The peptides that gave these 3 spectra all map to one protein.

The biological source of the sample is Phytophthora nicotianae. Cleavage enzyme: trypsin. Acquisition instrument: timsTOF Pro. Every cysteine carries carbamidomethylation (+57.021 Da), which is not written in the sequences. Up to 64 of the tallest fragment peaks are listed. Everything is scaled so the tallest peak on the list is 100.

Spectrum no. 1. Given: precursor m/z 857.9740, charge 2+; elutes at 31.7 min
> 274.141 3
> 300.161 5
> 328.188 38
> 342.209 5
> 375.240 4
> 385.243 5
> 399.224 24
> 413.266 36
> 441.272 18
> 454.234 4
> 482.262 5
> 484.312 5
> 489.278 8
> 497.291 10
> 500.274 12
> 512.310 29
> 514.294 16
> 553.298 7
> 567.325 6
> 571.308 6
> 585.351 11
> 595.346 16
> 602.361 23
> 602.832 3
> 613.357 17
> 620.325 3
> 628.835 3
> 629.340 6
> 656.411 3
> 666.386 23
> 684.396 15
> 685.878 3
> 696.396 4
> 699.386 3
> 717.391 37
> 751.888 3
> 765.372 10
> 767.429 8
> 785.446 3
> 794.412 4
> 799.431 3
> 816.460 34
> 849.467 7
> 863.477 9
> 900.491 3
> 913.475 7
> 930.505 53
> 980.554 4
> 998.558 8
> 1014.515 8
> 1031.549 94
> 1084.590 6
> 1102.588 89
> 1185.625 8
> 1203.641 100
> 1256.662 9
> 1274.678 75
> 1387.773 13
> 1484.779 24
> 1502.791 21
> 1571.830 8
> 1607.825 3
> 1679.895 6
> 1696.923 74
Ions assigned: 274.141 int(TAT); 328.188 b3; 375.240 y3; 441.272 b4; 484.312 a5; 489.278 y4; 512.310 b5; 595.346 b6-H2O; 602.361 y5; 613.357 b6; 628.835 y12-H2O^2; 666.386 b7-H2O; 684.396 b7; 685.878 y13-NH3^2; 699.386 y6-H2O; 717.391 y6; 751.888 y14^2; 767.429 b8-H2O; 785.446 b8; 799.431 y7-NH3; 816.460 y7; 849.467 parent-NH3^2; 913.475 y8-NH3; 930.505 y8; 980.554 b10-H2O; 998.558 b10; 1014.515 y9-NH3; 1031.549 y9; 1084.590 y10-H2O; 1102.588 y10; 1185.625 y11-H2O; 1203.641 y11; 1256.662 y12-H2O; 1274.678 y12; 1387.773 y13; 1484.779 y14-H2O; 1502.791 y14
Interpretation: VIDIATATNVDLNTVR, confident, 99%

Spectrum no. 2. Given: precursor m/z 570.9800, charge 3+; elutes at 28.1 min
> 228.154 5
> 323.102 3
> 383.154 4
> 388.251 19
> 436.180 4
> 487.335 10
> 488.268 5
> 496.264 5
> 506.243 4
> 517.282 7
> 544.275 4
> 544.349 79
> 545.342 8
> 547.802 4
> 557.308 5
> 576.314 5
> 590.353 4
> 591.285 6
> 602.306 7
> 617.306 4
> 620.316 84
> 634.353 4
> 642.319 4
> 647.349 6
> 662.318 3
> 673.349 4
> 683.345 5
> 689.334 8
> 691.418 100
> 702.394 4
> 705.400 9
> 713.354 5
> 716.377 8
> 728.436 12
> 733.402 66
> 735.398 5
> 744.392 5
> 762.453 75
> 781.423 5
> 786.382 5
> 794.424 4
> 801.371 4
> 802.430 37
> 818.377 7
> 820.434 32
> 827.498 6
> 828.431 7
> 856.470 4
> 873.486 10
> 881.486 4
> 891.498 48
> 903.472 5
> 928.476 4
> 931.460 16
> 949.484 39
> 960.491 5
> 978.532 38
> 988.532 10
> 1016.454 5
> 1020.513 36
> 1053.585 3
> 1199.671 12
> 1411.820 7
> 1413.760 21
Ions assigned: 388.251 y4; 488.268 b5-H2O; 544.349 y6; 602.306 b6-H2O; 620.316 b6; 691.418 y7; 702.394 y14^2; 716.377 b7-NH3; 733.402 b7; 762.453 y8; 802.430 b8-H2O; 820.434 b8; 873.486 y9-H2O; 891.498 y9; 931.460 b9-H2O; 949.484 b9; 978.532 y10; 1020.513 b10
Interpretation: GIHPTNISEAFGVAAVK, confident, 99%

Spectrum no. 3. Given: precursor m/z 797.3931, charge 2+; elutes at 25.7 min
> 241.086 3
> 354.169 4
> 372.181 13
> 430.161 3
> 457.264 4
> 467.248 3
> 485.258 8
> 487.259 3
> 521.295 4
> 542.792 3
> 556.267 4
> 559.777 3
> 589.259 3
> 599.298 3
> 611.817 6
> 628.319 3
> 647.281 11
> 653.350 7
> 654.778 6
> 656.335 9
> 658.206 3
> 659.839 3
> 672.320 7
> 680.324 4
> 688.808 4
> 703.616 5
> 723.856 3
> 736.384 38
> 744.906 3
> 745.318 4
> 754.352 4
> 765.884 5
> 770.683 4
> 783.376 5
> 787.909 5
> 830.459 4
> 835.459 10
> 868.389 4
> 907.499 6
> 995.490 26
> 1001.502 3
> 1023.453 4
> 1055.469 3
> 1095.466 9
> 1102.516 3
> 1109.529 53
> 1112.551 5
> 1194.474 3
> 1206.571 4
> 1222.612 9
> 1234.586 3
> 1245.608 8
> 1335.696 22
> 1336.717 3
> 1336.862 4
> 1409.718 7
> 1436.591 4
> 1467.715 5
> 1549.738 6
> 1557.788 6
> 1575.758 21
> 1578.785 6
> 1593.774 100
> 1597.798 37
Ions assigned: 241.086 b2-H2O; 354.169 b3-H2O; 372.181 b3; 457.264 a4; 467.248 b4-H2O; 485.258 b4; 521.295 y5; 599.298 b5; 611.817 y11^2; 659.839 y12-NH3^2; 723.856 y13-H2O^2; 736.384 y7; 835.459 y8; 995.490 y9; 1055.469 b9-H2O; 1109.529 y10; 1222.612 y11; 1335.696 y12; 1593.774 parent
Interpretation: EELINCVNTSLSSK, confident, 99%

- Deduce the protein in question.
  T-complex protein 1 subunit delta (AM587_10005377, W2HWA4).

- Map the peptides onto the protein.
  GIHPTNISEAFGVAAVK (118-134), EELINCVNTSLSSK (152-165), VIDIATATNVDLNTVR (185-200).

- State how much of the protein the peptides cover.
  9% coverage, from 47 of 533 residues.